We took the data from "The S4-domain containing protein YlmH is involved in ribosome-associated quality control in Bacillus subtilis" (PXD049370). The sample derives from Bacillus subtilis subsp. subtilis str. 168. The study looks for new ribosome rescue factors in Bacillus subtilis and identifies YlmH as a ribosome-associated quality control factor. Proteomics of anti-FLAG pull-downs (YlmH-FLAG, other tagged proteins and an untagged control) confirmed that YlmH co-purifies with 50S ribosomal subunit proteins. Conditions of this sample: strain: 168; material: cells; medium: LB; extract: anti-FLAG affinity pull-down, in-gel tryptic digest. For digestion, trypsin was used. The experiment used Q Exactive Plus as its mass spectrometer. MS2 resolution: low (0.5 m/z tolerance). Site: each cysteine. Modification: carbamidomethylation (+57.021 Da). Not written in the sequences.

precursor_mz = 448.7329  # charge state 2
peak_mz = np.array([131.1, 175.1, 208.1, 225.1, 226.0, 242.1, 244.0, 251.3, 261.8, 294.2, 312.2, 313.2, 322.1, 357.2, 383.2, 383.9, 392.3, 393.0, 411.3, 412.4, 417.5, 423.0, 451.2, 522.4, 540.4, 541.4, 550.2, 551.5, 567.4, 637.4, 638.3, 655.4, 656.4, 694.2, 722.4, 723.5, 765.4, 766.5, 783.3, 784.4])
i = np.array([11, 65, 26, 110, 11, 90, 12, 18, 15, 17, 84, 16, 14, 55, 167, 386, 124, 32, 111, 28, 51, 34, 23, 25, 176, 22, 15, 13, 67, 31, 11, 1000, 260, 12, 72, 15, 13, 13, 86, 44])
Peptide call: IQDEVHR
Certainty: confident
Modifications: none | Error: +0.1 ppm | Bonds covered: 6 of 6 | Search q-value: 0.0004 | Taxon: Bacillus subtilis | Observed mass: 895.451 Da | Order not shown by the fragments: none
Fragment matches:
* 175.1 = y1 +R
* 312.2 = y2 +H
* 411.3 = y3 +V
* 540.4 = y4 +E
* 655.4 = y5 +D
* 783.3 = y6 +Q
* 392.3 = y6++
* 242.1 = b2 +IQ
* 357.2 = b3 +D
* 722.4 = b6 +EVH
* 522.4 = y4-H2O
* 637.4 = y5-H2O
* 383.2 = y6-H2O++
* 225.1 = b2-NH3
* 567.4 = b5-H2O
* 412.4 = y3 M+1
* 541.4 = y4 M+1
* 656.4 = y5 M+1
* 723.5 = b6 M+1
* 784.4 = y6 M+1